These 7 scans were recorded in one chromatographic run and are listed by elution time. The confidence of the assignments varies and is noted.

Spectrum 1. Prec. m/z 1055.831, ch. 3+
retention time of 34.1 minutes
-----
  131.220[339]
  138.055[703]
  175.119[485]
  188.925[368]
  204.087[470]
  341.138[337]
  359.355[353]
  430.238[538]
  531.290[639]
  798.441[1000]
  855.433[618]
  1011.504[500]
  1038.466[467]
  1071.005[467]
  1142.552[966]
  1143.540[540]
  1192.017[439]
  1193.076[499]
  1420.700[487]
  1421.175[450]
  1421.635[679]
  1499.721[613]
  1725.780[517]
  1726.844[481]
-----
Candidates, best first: not identified

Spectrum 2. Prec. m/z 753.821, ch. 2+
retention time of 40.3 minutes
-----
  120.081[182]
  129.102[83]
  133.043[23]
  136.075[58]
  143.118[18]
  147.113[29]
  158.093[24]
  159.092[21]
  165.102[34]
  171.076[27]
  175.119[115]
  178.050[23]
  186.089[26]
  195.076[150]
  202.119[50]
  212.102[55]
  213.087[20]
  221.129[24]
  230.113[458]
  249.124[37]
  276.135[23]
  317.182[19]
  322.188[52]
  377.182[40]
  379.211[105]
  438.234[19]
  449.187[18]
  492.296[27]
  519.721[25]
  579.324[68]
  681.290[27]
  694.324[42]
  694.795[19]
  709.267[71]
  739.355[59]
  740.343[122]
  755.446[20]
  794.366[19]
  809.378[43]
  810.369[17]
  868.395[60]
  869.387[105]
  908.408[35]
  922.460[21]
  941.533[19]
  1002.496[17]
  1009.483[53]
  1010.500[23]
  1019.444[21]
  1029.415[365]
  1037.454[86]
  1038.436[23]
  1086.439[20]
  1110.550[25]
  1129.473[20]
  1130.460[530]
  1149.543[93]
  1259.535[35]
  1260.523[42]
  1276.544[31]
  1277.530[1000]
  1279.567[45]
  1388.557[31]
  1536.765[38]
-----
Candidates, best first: unidentified

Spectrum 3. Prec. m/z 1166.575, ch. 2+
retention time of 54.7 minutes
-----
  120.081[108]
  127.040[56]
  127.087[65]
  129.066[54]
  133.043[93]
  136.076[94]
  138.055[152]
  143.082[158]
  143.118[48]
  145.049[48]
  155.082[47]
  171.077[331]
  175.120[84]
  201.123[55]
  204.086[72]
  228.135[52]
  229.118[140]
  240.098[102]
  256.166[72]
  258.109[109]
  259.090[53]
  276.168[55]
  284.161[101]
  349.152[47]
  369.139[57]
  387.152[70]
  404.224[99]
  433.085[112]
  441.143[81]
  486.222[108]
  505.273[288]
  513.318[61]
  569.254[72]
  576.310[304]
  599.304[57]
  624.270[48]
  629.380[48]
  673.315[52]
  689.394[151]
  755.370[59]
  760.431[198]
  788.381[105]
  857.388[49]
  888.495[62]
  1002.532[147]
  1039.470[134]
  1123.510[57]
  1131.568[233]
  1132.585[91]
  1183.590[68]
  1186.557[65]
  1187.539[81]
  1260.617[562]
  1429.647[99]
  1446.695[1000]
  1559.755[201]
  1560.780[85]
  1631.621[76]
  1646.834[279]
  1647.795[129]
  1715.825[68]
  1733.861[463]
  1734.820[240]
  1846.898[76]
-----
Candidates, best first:
  VQ[+0.9840]EQLSSLWEENQALATQTR: 85%
  VQEQ[+0.9840]LSSLWEENQALATQTR: 10%
The fragments leave the site open.
Calculated mass: 2331.1343 Da | Order not shown by the fragments: V1-Q2, E3-Q4
Peak identities under the best match:
175.12 → y1
201.12 → a2
229.12 → b2
240.10 → internal EQ-H2O
256.17 → internal ALA
258.11 → internal EQ
259.09 → internal Q[+0.9840]E
276.17 → y2
369.14 → internal Q[+0.9840]EQ-H2O
387.15 → internal Q[+0.9840]EQ
404.22 → y3
486.22 → b4
505.27 → y4
576.31 → y5
599.30 → b5
689.39 → y6
755.37 → b7-H2O
760.43 → y7
888.50 → y8
1002.53 → y9
1131.57 → y10
1260.62 → y11
1429.65 → y12-NH3
1446.70 → y12
1559.76 → y13
1646.83 → y14
1715.83 → y15-H2O
1733.86 → y15
1846.90 → y16

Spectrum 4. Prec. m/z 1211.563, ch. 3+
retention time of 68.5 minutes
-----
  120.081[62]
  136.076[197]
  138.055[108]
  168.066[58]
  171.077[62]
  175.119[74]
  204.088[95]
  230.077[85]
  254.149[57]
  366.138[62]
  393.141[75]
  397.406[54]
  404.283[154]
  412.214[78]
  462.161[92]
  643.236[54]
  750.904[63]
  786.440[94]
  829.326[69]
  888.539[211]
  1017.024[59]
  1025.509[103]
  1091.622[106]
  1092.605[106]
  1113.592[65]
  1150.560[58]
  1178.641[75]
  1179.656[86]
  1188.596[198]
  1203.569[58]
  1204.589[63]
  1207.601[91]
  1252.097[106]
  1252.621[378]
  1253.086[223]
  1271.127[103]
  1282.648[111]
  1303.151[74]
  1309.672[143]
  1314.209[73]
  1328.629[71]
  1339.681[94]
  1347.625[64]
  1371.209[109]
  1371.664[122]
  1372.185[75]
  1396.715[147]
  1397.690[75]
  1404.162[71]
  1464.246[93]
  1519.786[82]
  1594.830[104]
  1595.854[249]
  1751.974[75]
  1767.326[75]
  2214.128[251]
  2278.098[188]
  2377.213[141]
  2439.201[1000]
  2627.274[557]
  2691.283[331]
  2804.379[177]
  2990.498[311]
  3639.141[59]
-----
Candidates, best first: unidentified

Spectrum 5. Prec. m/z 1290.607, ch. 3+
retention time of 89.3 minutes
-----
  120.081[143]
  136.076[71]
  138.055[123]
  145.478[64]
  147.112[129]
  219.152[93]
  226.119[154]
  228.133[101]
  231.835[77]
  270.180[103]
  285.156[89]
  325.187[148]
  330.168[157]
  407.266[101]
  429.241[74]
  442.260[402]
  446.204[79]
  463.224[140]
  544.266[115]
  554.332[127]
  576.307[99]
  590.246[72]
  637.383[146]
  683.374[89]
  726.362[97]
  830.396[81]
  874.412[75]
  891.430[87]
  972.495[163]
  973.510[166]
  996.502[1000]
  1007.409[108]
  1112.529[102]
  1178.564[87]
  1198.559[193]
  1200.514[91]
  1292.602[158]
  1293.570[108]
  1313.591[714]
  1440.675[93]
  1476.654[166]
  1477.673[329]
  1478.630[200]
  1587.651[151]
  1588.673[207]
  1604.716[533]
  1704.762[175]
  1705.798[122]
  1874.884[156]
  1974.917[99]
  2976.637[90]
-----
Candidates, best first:
  FVSEIVDTVYEDGDSIQVGLVQYN[+0.9840]SDPTDEFFLK: 90%
Calculated mass: 3868.8095 Da | Order not shown by the fragments: F1-E4, V6-T8, Y10-V21, S25-D26, P27-D29, F32-L33
Peak identities:
120.08 → immonium F
136.08 → immonium Y
147.11 → y1
219.15 → a2
228.13 → internal QV
270.18 → internal VGL
285.16 → internal QVG
330.17 → internal SEI
407.27 → y3
463.22 → b4
554.33 → y4
576.31 → b5
590.25 → internal PTDEF
683.37 → y5
891.43 → b8
972.50 → b9-H2O
996.50 → y8
1198.56 → y10
1313.59 → y11
1440.68 → y25^2
1476.65 → y12
1604.72 → y13

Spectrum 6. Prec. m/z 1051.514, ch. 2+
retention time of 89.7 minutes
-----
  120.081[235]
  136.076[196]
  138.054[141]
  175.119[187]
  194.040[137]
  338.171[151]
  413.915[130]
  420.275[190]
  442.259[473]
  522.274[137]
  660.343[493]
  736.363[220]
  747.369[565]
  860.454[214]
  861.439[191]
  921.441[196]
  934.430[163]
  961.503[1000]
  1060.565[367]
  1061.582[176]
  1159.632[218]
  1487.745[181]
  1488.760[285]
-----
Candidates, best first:
  EATPDTPAC[+57.0215]VVTLSGNQSVR: 90%
Calculated mass: 2101.0110 Da | Peptide ends: one end was not made by the enzyme | Order not shown by the fragments: E1-T6, P7-C9, G15-V19
Peak identities:
175.12 → y1
522.27 → y10-NH3^2
660.34 → y6
747.37 → y7
860.45 → y8
961.50 → y9
1060.57 → y10
1159.63 → y11
1487.75 → y14
1488.76 → y14+i

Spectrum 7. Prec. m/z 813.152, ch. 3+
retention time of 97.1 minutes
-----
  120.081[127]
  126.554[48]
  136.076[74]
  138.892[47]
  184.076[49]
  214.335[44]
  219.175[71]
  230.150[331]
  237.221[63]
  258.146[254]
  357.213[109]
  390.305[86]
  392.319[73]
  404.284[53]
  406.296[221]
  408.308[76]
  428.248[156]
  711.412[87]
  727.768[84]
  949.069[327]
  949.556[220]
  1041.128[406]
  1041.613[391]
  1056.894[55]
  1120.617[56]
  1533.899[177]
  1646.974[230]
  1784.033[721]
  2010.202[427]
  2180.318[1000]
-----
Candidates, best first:
  [+57.0215]-SLVAILHLLVALSQYFRAPIR: 35%
Peak identities:
120.08 → immonium F
136.08 → immonium Y
230.15 → a2
258.15 → b2
357.21 → b3
428.25 → b4
949.07 → y16^2
1041.13 → y18^2
1533.90 → y13
1646.97 → y14
1784.03 → y15
2010.20 → y17
2180.32 → y19

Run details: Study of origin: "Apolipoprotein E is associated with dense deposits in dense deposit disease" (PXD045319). This one is from Homo sapiens. Sample conditions: material: laser-microdissected glomeruli (FFPE kidney biopsy). Enzyme: trypsin.